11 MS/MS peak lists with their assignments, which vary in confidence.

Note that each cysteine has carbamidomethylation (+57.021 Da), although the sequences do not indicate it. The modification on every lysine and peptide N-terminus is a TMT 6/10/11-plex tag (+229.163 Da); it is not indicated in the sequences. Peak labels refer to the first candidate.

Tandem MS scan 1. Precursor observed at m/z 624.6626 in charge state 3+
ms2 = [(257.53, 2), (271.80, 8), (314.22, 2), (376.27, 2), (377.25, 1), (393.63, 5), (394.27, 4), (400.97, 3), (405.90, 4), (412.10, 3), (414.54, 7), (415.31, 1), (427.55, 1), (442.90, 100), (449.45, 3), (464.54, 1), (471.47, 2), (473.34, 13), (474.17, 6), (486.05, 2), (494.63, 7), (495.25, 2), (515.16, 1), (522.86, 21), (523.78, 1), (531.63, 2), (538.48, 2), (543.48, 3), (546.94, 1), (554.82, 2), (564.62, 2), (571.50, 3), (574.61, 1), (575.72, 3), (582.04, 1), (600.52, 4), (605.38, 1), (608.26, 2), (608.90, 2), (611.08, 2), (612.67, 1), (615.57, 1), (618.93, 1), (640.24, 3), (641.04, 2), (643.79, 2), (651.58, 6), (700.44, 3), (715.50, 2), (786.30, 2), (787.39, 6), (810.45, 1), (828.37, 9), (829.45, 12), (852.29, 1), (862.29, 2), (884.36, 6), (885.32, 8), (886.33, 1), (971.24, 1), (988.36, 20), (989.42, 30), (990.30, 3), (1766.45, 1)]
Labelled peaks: 271.80 y(3)-H3PO4(2+); 393.63 y(5)-H3PO4(2+); 405.90 b(6)-H2O(2+); 414.54 b(6)(2+); 442.90 y(5)(2+); 473.34 y(2); 474.17 y(2) 13C; 494.63 b(7)(2+); 522.86 y(6)(2+); 543.48 b(8)(2+); 640.24 y(3); 651.58 b(10)-H3PO4(2+); 715.50 b(5); 786.30 y(5)-H3PO4; 787.39 y(4); 828.37 b(6); 884.36 y(5); 988.36 b(7)
Match: LGLDSLCPFS[Phospho]PK (almost certain, 99%)
Elemental formula: C76[13C]8H137N16[15N]2O25PS; Mass error: -0.5 ppm; Measured neutral mass: 1870.966 Da

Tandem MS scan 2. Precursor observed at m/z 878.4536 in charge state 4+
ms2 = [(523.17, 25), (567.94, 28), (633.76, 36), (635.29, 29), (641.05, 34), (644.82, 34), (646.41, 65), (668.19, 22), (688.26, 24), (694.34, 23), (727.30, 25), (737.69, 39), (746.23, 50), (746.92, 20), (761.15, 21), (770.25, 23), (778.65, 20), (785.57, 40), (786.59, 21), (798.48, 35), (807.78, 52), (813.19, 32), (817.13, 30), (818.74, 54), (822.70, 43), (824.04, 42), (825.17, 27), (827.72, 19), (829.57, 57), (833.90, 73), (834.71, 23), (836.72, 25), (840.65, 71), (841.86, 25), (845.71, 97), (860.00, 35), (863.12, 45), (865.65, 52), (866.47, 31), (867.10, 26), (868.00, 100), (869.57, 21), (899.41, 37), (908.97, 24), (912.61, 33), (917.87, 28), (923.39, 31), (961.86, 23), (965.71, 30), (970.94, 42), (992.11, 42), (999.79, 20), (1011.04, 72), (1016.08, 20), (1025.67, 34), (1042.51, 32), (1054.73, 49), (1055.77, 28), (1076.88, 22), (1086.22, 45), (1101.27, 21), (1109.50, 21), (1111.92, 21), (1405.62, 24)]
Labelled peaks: none made
Match: unknown
Measured neutral mass: 3509.785 Da

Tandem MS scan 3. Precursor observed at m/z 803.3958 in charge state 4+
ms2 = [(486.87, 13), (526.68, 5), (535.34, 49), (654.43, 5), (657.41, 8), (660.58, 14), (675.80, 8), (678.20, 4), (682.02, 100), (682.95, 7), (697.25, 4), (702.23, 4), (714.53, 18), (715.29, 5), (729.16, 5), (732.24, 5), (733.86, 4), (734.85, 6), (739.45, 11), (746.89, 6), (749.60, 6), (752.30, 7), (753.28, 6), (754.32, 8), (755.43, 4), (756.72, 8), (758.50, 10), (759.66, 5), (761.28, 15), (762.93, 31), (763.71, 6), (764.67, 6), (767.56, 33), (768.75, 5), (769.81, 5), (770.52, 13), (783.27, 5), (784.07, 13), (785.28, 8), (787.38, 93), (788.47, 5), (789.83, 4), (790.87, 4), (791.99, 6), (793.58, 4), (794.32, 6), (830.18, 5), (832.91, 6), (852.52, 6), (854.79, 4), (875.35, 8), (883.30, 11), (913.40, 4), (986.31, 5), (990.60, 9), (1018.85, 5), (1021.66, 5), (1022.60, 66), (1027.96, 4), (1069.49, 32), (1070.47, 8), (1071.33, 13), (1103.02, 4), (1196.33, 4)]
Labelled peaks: 486.87 y(7)(2+); 535.34 y(8)(2+); 682.02 b(14)-H3PO4(3+); 761.28 y(5)-NH3; 784.07 y(11)-H3PO4(2+); 852.52 y(12)-H3PO4(2+); 875.35 y(6); 1022.60 b(14)-H3PO4(2+); 1069.49 y(8); 1070.47 y(8) 13C; 1071.33 b(15)-H3PO4(2+) or b(14)(2+)
Match: VEQEDFVM[Oxidation]EGHGKT[Phospho]PPPGEESK (almost certain, 98%)
Elemental formula: C128[13C]12H220N30[15N]3O48PS; Mass error: -0.6 ppm; Measured neutral mass: 3209.554 Da

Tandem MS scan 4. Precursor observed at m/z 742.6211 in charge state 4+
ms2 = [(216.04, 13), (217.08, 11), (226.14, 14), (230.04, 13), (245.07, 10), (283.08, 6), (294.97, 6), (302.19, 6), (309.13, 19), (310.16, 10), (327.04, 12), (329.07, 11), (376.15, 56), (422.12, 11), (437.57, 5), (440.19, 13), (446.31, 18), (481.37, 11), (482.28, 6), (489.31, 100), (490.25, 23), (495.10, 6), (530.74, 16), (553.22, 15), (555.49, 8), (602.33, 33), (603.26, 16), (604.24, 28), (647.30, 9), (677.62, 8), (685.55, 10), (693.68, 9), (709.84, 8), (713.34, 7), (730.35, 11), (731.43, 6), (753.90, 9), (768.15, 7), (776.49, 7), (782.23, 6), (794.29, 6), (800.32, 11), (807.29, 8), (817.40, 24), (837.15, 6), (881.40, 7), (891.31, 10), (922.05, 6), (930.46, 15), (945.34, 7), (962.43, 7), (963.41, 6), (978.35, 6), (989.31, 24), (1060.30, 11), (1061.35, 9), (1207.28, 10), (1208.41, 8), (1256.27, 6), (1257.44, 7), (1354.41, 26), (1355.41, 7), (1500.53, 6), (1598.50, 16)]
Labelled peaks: 245.07 y(2)(2+); 376.15 y(1); 437.57 b(5)(2+); 489.31 y(2); 490.25 y(2) 13C; 495.10 b(6)(2+); 530.74 b(7)(2+); 602.33 y(3); 603.26 y(3) 13C; 604.24 b(8)(2+); 647.30 b(4)-H3PO4; 685.55 y(11)(2+); 713.34 y(4)-NH3; 730.35 y(4); 731.43 y(4) 13C; 807.29 y(13)(2+); 817.40 y(5); 881.40 y(14)(2+); 891.31 b(6)-H3PO4; 930.46 y(6); 945.34 y(15)-H2O(2+); 962.43 b(7)-H3PO4; 963.41 b(7)-H3PO4 13C; 989.31 b(6); 1060.30 b(7); 1061.35 b(7) 13C; 1207.28 b(8); 1208.41 b(8) 13C; 1256.27 b(9)-H3PO4; 1354.41 b(9); 1355.41 b(9) 13C; 1500.53 b(11)-H3PO4; 1598.50 b(11)
Match: ANS[Phospho]YEDAM[Oxidation]M[Oxidation]PFPGATIISQLLK (almost certain, 99%)
Elemental formula: C123[13C]8H210N27[15N]2O42PS2; Mass error: -0.8 ppm; Measured neutral mass: 2966.455 Da

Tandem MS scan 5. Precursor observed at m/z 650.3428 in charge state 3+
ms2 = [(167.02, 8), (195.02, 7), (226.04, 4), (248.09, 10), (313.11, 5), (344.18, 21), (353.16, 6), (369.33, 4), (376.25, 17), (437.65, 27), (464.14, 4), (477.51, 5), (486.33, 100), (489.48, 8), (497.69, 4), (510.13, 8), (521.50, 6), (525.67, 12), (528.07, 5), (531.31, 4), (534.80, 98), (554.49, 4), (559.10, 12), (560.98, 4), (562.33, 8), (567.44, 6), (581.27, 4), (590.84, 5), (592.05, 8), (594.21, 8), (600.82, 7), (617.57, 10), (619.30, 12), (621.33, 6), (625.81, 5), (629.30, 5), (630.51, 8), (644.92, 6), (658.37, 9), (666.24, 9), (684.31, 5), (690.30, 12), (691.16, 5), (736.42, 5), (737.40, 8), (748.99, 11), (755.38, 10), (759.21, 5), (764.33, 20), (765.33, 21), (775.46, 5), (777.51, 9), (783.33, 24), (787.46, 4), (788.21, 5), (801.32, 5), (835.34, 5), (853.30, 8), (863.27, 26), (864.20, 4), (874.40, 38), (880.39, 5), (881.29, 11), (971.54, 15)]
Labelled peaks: 344.18 b(1); 376.25 y(1); 437.65 y(7)(2+); 486.33 y(8)(2+); 534.80 y(9)(2+); 562.33 y(3); 581.27 b(10)-H3PO4(2+); 617.57 prec-H3PO4(3+); 619.30 y(4); 630.51 b(10)(2+); 666.24 b(11)(2+); 684.31 b(5)-H3PO4; 690.30 y(5); 691.16 y(5) 13C; 755.38 y(13)(2+); 764.33 b(5)-H2O; 765.33 b(5)-NH3; 777.51 y(6); 783.33 b(6)-H3PO4; 787.46 b(14)(2+); 853.30 a(6); 863.27 b(6)-H2O; 864.20 b(6)-H2O 13C; 874.40 y(7); 880.39 b(7)-H3PO4; 881.29 b(6); 971.54 y(8)
Match: NPSS[Phospho]SVPPPSAGSVK (about even, 55%); or NPS[Phospho]SSVPPPSAGSVK (less likely, 35%); or NPSSS[Phospho]VPPPSAGSVK (less likely, 10%)
Positional isomers that this scan does not fully resolve.
Measured neutral mass: 1948.007 Da

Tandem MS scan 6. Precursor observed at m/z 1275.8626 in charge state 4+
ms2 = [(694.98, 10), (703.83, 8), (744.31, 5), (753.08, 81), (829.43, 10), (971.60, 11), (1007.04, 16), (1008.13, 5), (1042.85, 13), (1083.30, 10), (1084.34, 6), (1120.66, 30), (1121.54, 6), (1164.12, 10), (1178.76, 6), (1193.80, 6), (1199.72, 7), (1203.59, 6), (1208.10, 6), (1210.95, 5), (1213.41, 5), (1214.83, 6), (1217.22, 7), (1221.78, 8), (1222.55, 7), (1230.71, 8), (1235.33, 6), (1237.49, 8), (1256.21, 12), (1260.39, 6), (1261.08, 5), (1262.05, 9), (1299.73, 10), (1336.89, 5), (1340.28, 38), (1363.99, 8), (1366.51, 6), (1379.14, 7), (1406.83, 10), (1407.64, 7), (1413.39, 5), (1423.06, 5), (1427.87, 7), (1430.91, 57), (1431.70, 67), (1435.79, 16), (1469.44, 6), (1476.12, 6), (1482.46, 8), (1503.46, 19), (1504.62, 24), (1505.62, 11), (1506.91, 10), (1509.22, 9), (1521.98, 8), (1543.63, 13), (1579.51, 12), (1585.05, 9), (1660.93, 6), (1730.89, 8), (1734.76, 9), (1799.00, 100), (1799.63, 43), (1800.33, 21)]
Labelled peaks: none made
Match: no peptide assigned
Measured neutral mass: 5099.421 Da

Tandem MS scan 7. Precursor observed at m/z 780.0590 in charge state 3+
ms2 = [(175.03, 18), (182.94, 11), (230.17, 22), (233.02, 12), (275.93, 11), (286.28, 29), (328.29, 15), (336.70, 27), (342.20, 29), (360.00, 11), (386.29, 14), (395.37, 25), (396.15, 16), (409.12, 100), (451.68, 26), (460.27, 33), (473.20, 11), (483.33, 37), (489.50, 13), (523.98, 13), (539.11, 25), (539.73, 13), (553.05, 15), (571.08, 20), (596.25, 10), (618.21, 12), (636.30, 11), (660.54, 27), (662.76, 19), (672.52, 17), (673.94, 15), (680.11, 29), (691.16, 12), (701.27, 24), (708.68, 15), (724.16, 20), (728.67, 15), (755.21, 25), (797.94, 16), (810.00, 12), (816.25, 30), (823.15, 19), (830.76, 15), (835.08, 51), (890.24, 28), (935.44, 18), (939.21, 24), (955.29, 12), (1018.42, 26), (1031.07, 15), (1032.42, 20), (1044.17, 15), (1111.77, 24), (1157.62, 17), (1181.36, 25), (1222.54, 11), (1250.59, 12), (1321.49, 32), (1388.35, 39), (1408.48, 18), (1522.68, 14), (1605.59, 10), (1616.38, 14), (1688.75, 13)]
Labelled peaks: 175.03 y(1); 275.93 y(2); 409.12 b(5)(2+); 460.27 y(4); 473.20 b(7)-H3PO4(2+); 483.33 b(3)-H3PO4; 553.05 a(3); 680.11 b(4); 830.76 b(12)-H2O(2+); 890.24 y(8); 1018.42 y(9); 1032.42 b(16)(2+); 1157.62 b(8); 1181.36 y(10); 1222.54 b(9)-H3PO4; 1408.48 y(12)
Match: S[Phospho]AIVHLINYQDDAELATR (almost certain, 99%)
Elemental formula: C96[13C]4H162N26[15N]O35P; Mass error: -0.7 ppm; Measured neutral mass: 2337.155 Da

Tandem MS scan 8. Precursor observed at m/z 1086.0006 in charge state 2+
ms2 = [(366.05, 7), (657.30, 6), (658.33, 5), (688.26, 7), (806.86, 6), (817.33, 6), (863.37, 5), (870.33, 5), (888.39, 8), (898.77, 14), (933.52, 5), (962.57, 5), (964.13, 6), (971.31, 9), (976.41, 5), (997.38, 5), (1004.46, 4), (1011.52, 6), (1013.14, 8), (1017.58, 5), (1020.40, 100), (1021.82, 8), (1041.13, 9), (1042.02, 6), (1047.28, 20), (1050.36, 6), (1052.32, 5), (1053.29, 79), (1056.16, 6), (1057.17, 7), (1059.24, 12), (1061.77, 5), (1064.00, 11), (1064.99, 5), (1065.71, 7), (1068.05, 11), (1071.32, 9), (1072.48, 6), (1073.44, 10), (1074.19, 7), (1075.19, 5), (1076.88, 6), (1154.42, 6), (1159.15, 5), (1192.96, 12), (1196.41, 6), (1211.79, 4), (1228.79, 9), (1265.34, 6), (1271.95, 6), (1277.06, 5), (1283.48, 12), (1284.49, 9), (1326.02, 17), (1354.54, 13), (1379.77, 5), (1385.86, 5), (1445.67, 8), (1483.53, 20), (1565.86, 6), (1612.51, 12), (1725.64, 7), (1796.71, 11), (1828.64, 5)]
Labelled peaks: 657.30 b(4); 688.26 y(6); 817.33 y(7); 870.33 y(8)-H2O; 888.39 y(8); 1071.32 y(10)-NH3; 1072.48 y(10)-NH3 13C; 1076.88 prec-H2O(2+); 1154.42 b(9); 1283.48 b(10); 1284.49 b(10) 13C; 1354.54 b(11); 1483.53 b(12); 1612.51 b(13); 1725.64 b(14); 1796.71 b(15); 1828.64 y(17)
Match: ITVNGDS[Phospho]SAEAEELANEI (more likely than not, 75%); or ITVNGDSS[Phospho]AEAEELANEI (less likely, 20%)
Positional isomers that this scan does not fully resolve.
Measured neutral mass: 2169.987 Da

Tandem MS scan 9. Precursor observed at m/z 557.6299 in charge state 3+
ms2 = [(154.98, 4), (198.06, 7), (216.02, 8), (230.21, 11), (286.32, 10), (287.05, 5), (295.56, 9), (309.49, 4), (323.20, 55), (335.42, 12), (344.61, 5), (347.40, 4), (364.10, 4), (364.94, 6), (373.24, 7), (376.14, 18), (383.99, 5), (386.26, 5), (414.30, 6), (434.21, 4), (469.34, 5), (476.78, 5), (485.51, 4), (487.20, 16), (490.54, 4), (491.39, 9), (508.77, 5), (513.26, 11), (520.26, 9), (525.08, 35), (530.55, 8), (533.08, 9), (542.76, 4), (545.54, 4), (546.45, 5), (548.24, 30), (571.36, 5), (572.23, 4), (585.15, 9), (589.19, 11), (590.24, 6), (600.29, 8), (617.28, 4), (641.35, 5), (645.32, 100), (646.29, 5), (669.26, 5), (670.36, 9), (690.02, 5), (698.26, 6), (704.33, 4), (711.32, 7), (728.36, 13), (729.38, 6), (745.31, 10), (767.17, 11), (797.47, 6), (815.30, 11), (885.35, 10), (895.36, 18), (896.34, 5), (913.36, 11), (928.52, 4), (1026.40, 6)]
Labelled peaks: 323.20 y(4)(2+); 376.14 y(1); 487.20 b(3)-H3PO4 or y(7)(2+); 491.39 y(2); 513.26 b(8)-H3PO4(2+); 525.08 prec-H3PO4(3+); 548.24 y(3); 585.15 b(3); 600.29 b(4)-H3PO4; 645.32 y(4); 646.29 y(4) 13C; 670.36 a(4); 698.26 b(4); 815.30 b(6)-H3PO4; 895.36 b(6)-H2O; 913.36 b(6); 928.52 b(7)-H3PO4; 1026.40 b(7)
Match: SS[Phospho]TLSQLPGDK (about even, 60%); or S[Phospho]STLSQLPGDK (less likely, 20%); or SST[Phospho]LSQLPGDK (less likely, 10%)
Positional isomers that this scan does not fully resolve.
Measured neutral mass: 1669.868 Da

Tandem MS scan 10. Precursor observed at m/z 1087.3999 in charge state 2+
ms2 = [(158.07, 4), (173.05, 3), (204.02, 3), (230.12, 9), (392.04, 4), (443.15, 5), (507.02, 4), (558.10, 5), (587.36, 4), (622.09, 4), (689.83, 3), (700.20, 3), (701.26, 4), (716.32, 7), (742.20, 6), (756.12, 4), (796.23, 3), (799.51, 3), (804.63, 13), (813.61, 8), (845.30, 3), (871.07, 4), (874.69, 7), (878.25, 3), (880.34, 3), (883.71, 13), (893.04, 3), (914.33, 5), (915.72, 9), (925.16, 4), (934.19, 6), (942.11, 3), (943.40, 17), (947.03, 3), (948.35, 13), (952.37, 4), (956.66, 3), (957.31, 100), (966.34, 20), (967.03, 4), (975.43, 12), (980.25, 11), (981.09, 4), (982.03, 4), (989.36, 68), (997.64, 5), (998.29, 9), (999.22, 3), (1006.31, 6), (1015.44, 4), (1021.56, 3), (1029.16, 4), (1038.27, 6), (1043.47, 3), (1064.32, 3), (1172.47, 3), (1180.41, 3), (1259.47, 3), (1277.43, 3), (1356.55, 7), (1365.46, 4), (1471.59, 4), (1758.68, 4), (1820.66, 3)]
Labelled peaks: none made
Match: unidentified
Measured neutral mass: 2172.785 Da

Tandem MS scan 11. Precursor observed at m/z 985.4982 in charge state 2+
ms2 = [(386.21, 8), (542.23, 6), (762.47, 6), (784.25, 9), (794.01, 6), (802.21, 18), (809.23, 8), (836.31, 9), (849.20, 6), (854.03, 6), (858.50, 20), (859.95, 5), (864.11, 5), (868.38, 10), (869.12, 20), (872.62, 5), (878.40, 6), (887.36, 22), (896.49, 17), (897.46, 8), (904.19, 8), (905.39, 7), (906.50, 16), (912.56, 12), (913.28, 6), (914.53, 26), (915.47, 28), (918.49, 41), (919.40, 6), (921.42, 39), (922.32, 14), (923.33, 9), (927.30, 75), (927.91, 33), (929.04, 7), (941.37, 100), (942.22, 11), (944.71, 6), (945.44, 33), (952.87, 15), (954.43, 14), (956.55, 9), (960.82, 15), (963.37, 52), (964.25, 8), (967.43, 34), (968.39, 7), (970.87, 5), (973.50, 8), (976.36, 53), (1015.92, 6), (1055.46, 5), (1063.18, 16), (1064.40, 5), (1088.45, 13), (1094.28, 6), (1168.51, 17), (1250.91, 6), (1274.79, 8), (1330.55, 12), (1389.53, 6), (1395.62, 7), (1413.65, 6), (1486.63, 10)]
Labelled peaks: 386.21 b(1); 542.23 b(3)-H3PO4; 762.47 b(13)-H3PO4(2+); 802.21 y(7); 868.38 b(6)-NH3; 914.53 a(7); 915.47 y(8); 976.36 prec-H2O(2+); 1055.46 b(8); 1168.51 b(9); 1330.55 y(13); 1395.62 b(12)-H3PO4; 1486.63 y(15)-H3PO4
Match: RSS[Phospho]GTSGLLPVEQSSR (about even, 50%); or RS[Phospho]SGTSGLLPVEQSSR (less likely, 25%); or RSSGTS[Phospho]GLLPVEQSSR (less likely, 15%)
Positional isomers that this scan does not fully resolve.
Measured neutral mass: 1968.982 Da

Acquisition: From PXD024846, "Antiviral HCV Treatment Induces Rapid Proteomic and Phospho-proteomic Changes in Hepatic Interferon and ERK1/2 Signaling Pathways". The biological source of the sample is Homo sapiens. The peptides were measured on Orbitrap Fusion. Low-resolution MS/MS; allow 0.5 m/z on fragment masses.